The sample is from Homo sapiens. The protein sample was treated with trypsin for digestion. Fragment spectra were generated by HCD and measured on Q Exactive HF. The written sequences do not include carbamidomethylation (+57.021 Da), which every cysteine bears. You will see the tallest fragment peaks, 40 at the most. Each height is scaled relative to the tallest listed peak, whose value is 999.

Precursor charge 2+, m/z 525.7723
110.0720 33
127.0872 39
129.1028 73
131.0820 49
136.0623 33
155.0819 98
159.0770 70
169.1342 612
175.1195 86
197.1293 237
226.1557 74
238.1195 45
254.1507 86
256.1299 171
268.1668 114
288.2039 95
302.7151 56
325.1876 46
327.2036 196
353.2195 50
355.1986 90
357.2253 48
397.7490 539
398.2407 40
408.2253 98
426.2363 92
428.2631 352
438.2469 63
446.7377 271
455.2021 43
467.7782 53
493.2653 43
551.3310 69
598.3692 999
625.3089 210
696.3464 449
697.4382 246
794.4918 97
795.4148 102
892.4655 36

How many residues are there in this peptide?
10 residues in total.

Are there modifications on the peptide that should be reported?
Yes. Reportable: phosphorylation on S8.

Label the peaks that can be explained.
127.0872 [internal GP-CO], 131.0820 [a2], 155.0819 [internal GP], 159.0770 [b2], 169.1342 [internal PV-CO], 175.1195 [y1], 197.1293 [internal PV], 238.1195 [b3-H2O], 254.1507 [internal GPV], 256.1299 [b3], 268.1668 [internal PVA], 288.2039 [y2], 325.1876 [internal GPVA], 327.2036 [a4], 355.1986 [b4], 357.2253 [y3-H3PO4], 397.7490 [y8-H3PO4++], 398.2407 [a5], 408.2253 [b5-H2O], 426.2363 [b5], 428.2631 [y4-H3PO4], 446.7377 [y8++], 455.2021 [y3], 598.3692 [y6-H3PO4], 625.3089 [y5], 696.3464 [y6], 697.4382 [y7-H3PO4], 794.4918 [y8-H3PO4], 795.4148 [y7], 892.4655 [y8]

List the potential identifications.
TGPVAVAS[Phospho]LR [99%]

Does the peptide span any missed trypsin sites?
There are none.

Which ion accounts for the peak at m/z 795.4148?
m/z 795.4148 is labelled y7, which refers to the last 7 residues (VAVASLR), charge 1+.